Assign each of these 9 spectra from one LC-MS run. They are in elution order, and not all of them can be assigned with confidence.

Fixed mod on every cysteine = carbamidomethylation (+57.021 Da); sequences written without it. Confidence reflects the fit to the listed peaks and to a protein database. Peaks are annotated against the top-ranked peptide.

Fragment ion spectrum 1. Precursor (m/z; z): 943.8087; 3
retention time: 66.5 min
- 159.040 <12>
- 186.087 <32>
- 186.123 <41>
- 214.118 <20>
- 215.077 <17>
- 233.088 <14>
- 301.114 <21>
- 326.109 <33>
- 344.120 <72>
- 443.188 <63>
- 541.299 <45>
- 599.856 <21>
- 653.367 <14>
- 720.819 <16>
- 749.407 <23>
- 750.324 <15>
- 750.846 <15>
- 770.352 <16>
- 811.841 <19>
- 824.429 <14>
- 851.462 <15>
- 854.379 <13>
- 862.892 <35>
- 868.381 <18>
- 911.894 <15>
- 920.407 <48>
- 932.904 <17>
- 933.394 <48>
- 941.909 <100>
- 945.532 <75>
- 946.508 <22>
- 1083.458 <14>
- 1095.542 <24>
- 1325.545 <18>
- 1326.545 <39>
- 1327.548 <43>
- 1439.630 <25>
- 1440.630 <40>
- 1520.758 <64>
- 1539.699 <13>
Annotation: nothing assigned
Sequences that fit: unidentified

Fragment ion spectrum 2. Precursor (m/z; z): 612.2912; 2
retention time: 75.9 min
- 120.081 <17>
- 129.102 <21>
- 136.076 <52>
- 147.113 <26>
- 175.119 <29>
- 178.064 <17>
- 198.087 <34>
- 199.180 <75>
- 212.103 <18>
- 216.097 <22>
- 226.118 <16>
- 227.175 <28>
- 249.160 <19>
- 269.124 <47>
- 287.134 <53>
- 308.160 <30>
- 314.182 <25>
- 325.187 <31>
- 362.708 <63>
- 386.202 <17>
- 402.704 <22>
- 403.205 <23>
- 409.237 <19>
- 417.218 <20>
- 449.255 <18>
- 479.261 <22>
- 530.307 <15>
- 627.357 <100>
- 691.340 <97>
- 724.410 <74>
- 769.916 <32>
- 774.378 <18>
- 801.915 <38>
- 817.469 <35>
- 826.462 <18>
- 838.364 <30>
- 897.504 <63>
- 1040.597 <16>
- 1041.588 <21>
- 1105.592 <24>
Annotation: 120.081 -> Imm-F | 129.102 -> y1-H2O | 147.113 -> y1 | 198.087 -> b2-H2O | 216.097 -> b2 | 269.124 -> b3-H2O | 287.134 -> b3 | 386.202 -> b4 | 479.261 -> y4 | 691.340 -> y6 | 774.378 -> y7-CH4SO
Sequences that fit:
1) [+43.0058]-ATAVM[+15.9949]PDGQFK [strong]
Theoretical neutral mass: 1222.5652 Da | Share of listed intensity explained: 28% | Bond coverage: 6 of 10 | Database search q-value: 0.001 | Protein match: Peroxiredoxin-1 (PRDX1, Q06830) | Position in protein: 17-27 | Residues whose order the peaks leave open: A1-T2, P6-D7, G8-F10

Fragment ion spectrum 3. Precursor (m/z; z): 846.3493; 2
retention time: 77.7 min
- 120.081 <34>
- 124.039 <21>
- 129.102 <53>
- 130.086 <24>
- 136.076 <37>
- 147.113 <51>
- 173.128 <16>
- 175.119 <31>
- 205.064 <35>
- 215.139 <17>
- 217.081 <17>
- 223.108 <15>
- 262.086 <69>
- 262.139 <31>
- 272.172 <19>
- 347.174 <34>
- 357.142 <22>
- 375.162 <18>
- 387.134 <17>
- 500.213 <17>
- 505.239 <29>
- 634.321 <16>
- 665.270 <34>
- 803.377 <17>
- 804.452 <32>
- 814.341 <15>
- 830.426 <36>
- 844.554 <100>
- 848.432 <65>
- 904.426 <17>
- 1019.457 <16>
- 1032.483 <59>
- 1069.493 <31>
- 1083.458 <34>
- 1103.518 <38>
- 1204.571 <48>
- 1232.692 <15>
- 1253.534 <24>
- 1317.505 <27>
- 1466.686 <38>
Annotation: 129.102 -> y1-H2O | 130.086 -> y1-NH3 | 147.113 -> y1 | 205.064 -> b2 | 262.086 -> b3 | 262.139 -> y2 | 505.239 -> y4 | 665.270 -> y5
Sequences that fit:
1) GM[+15.9949]GLSM[+31.9898]GTMICGWDK [weak]
2) GM[+15.9949]GLSMGTM[+31.9898]ICGWDK [very weak]
Protein match: Proteasome subunit beta type-5 (PSMB5, P28074) | Position in protein: 151-165

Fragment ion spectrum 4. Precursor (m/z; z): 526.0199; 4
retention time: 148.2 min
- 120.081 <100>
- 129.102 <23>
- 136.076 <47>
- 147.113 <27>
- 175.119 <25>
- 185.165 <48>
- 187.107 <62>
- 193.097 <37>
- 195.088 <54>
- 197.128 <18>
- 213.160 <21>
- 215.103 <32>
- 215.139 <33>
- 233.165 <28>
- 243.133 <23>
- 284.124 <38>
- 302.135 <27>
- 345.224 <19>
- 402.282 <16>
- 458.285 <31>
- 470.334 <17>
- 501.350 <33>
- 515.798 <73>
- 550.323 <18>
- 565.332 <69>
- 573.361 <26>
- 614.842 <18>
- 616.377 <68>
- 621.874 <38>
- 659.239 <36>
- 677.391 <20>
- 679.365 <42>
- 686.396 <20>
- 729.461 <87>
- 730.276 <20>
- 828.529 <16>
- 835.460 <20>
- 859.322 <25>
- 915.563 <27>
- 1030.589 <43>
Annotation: 120.081 -> Imm-F | 129.102 -> y1-H2O | 136.076 -> Imm-Y | 147.113 -> y1 | 215.139 -> a2 | 243.133 -> b2 | 616.377 -> y5 | 729.461 -> y6 | 828.529 -> y7
Sequences that fit:
1) LEDDFDEYIMVIENIIK via the M+2 peak [strong]
Theoretical neutral mass: 2098.0180 Da | Share of listed intensity explained: 30% | Bond coverage: 5 of 16 | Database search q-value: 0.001 | Protein match: Complement C3 (C3, Q2UVX4) | Position in protein: 1552-1568 | Residues whose order the peaks leave open: L1-E2, D3-M10, E13-I16

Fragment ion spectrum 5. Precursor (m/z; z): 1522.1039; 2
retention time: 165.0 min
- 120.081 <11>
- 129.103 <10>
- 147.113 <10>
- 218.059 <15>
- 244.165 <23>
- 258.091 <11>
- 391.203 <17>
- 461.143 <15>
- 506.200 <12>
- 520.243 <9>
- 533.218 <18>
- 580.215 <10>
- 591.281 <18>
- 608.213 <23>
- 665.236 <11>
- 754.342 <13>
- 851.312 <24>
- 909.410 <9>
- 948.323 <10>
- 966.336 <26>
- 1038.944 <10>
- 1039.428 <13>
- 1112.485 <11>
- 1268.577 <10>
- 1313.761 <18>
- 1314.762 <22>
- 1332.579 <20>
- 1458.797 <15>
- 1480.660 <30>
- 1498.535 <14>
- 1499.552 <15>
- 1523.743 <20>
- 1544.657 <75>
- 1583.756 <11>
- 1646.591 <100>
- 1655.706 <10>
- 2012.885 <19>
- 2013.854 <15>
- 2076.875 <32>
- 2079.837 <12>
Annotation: 120.081 -> Imm-F | 129.103 -> y1-H2O | 147.113 -> y1 | 218.059 -> b2 | 244.165 -> y2 | 258.091 -> PC internal | 391.203 -> y3 | 461.143 -> b4 | 506.200 -> DFGW internal | 520.243 -> y4 | 533.218 -> PCFQ internal | 580.215 -> a5 | 591.281 -> y5 | 608.213 -> b5 | 665.236 -> b6 | 754.342 -> y6 | 851.312 -> b7 | 948.323 -> b8-H2O | 966.336 -> b8 | 1038.944 -> y17++ | 1112.485 -> y9 | 1268.577 -> y11-CH4SO | 1332.579 -> y11 | 1480.660 -> y13-CH4SO | 1498.535 -> b12 | 1544.657 -> y13 | 1655.706 -> y14-NH3 | 2076.875 -> y17
Sequences that fit:
1) GCQDFGWDPCFQPDGYEQTYAEM[+15.9949]PK via the M+1 peak [very strong]
Theoretical neutral mass: 3041.1942 Da | Share of listed intensity explained: 65% | Bond coverage: 15 of 24 | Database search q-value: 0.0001 | Protein match: Inosine triphosphate pyrophosphatase (ITPA, Q9BY32) | Position in protein: 145-169 | Residues whose order the peaks leave open: G1-C2, Q3-D4, P9-Q12, P13-D14, G15-Y16, E17-T19

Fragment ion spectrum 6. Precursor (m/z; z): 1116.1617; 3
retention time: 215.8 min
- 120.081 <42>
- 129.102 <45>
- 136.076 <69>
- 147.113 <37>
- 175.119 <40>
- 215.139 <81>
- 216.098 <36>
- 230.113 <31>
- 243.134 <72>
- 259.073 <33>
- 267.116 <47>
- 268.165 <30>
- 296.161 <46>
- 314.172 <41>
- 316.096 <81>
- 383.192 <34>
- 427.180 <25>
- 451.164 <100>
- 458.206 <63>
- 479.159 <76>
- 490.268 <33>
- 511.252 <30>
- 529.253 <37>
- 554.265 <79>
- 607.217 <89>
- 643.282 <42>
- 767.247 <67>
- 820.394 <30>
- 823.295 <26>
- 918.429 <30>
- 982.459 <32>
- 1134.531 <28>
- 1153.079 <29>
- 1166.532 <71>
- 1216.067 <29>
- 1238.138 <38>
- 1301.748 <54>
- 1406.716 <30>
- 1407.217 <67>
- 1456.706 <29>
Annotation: 120.081 -> Imm-F | 129.102 -> y1-H2O | 136.076 -> Imm-Y | 147.113 -> y1 | 490.268 -> y4-CH4SO | 554.265 -> y4 | 918.429 -> y15++ | 1134.531 -> y19-CH4SO++ | 1166.532 -> y19++ | 1216.067 -> y20++
Sequences that fit:
1) QMGYQCFVSFFDLRDPSQIDNNEPYM[+15.9949]K via the M+1 peak [weak]

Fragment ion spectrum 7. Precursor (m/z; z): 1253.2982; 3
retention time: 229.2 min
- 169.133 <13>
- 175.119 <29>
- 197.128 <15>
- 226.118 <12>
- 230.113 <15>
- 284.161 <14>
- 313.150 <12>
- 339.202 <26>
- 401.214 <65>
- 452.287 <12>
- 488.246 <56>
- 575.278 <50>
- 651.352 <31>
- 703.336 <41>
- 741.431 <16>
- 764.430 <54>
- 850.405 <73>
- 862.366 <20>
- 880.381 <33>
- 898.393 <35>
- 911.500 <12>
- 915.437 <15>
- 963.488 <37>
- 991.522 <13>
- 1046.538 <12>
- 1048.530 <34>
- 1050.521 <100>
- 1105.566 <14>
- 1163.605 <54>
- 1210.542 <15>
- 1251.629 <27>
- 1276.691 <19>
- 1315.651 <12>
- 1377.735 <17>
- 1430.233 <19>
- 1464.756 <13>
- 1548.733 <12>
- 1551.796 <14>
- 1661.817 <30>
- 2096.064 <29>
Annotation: 169.133 -> PV-CO internal | 175.119 -> y1 | 197.128 -> PV internal | 226.118 -> PQ internal | 230.113 -> b2 | 284.161 -> PVS internal | 313.150 -> PQS internal | 339.202 -> PLQ internal | 401.214 -> y3 | 452.287 -> PLQI internal | 488.246 -> y4 | 575.278 -> y5 | 703.336 -> y6 | 850.405 -> y7 | 880.381 -> b8-H2O | 898.393 -> b8 | 963.488 -> y8 | 1048.530 -> y20++ | 1050.521 -> y9 | 1163.605 -> y10 | 1210.542 -> b11 | 1276.691 -> y11 | 1377.735 -> y12 | 1430.233 -> y27++ | 1464.756 -> y13 | 1548.733 -> b14 | 1551.796 -> y14 | 1661.817 -> b15 | 2096.064 -> y20
Sequences that fit:
1) TQSTFEGFPQSPLQIPVSSSSSSTLLSLFQSSPER via the M+1 peak [very strong]
Theoretical neutral mass: 3755.8530 Da | Share of listed intensity explained: 80% | Bond coverage: 18 of 34 | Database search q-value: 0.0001 | Protein match: Melanoma-associated antigen C1 (MAGEC1, O60732) | Position in protein: 291-325 | Residues whose order the peaks leave open: T1-Q2, S3-F8, P9-S11, P12-Q14, P16-S21, P33-E34

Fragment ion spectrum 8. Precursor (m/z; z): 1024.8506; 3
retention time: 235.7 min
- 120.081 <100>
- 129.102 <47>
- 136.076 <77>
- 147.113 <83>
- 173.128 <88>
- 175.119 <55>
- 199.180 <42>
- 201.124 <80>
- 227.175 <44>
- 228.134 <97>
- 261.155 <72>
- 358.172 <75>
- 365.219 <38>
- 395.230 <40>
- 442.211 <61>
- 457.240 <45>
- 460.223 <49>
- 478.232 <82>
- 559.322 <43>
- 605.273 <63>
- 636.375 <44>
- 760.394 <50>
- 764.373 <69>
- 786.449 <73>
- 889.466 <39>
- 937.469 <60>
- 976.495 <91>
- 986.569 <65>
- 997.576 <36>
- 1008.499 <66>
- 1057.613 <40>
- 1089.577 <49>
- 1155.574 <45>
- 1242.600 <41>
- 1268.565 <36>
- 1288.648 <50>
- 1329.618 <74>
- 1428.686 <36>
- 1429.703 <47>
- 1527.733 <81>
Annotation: 136.076 -> Imm-Y | 175.119 -> y1 | 358.172 -> b3 | 457.240 -> b4 | 760.394 -> y7 | 764.373 -> y15++ | 1527.733 -> y15
Sequences that fit:
1) [+43.0058]-SNLVGM[+15.9949]GVIPLEYLPGENADALGLTGQER [weak]

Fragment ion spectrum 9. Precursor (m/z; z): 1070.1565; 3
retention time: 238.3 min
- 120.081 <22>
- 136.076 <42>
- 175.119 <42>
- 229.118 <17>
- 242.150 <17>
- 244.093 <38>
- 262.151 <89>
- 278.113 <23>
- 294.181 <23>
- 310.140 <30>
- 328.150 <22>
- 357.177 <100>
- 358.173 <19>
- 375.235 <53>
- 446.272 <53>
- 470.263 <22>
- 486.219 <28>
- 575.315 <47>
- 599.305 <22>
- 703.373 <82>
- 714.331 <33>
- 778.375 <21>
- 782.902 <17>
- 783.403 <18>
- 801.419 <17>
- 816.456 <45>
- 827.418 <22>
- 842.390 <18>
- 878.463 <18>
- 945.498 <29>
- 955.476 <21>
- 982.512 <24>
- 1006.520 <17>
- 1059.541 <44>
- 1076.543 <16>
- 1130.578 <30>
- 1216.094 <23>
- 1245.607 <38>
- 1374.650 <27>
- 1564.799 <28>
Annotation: 175.119 -> y1 | 229.118 -> b2 | 242.150 -> QI internal | 244.093 -> DQ internal | 262.151 -> y2 | 357.177 -> b3 | 375.235 -> y3 | 446.272 -> y4 | 470.263 -> b4 | 486.219 -> DQIE internal | 575.315 -> y5 | 599.305 -> b5 | 703.373 -> y6 | 714.331 -> b6 | 816.456 -> y7 | 827.418 -> b7 | 945.498 -> y8 | 955.476 -> b8 | 1059.541 -> y9 | 1130.578 -> y10 | 1245.607 -> y11 | 1374.650 -> y12
Sequences that fit:
1) IDQIEDLQDQLEDMM[+15.9949]EDANEIQEALSR via the M+1 peak [weak]
2) IDQIEDLQDQLEDM[+15.9949]MEDANEIQEALSR via the M+1 peak [weak]
Protein match: Charged multivesicular body protein 5 (CHMP5, Q9NZZ3) | Position in protein: 125-151

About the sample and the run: The sample originates from Homo sapiens. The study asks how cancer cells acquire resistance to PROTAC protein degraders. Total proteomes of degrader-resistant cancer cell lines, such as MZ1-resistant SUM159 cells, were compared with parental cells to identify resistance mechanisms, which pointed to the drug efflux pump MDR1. Sample details: strain: SUM159; material: cancer cells; resistance: MZ1-resistant; extract: total proteome. The digesting enzyme was trypsin. Fragmentation by HCD.